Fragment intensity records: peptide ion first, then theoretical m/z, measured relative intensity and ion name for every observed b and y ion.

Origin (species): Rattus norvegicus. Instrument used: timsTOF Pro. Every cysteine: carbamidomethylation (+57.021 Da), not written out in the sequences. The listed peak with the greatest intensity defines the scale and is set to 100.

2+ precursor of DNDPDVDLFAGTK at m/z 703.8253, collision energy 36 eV
305.182 [100](y3) 376.219 [57](y4) 523.287 [63](y5) 636.372 [56](y6) 751.398 [85](y7) 771.279 [30](b7) 850.467 [75](y8) 965.494 [81](y9)
1062.547 [72](y10) 1159.490 [28](b11) 1177.573 [52](y11)

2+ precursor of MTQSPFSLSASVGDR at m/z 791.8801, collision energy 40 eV
361.154 [62](b3) 446.236 [73](y4) 448.186 [75](b4) 533.268 [61](y5) 604.305 [85](y6) 691.337 [99](y7) 804.421 [49](y8) 891.453 [68](y9)
892.423 [58](b8) 979.455 [11](b9) 1038.521 [100](y10) 1050.492 [44](b10) 1135.574 [59](y11) 1222.606 [56](y12) 1350.665 [71](y13)

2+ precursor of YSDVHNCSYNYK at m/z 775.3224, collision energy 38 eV
310.176 [100](y2) 366.130 [66](b3) 424.219 [69](y3) 465.198 [82](b4) 602.257 [64](b5) 674.314 [69](y5) 716.300 [95](b6) 834.345 [70](y6)
876.331 [14](b7) 948.388 [65](y7) 963.362 [58](b8) 1085.447 [36](y8) 1240.469 [39](b10) 1299.542 [81](y10)

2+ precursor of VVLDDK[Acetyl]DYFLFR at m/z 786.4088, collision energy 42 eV
199.144 [16](b2) 312.228 [23](b3) 322.187 [46](y2) 427.255 [22](b4) 435.271 [51](y3) 542.282 [17](b5) 582.340 [79](y4) 712.388 [10](b6)
745.403 [89](y5) 827.415 [16](b7) 860.430 [100](y6) 990.478 [7](b8) 1030.536 [47](y7) 1137.546 [14](b9) 1145.563 [48](y8) 1250.630 [3](b10)
1260.589 [63](y9) 1373.674 [47](y10) 1397.699 [2](b11) 1472.742 [5](y11)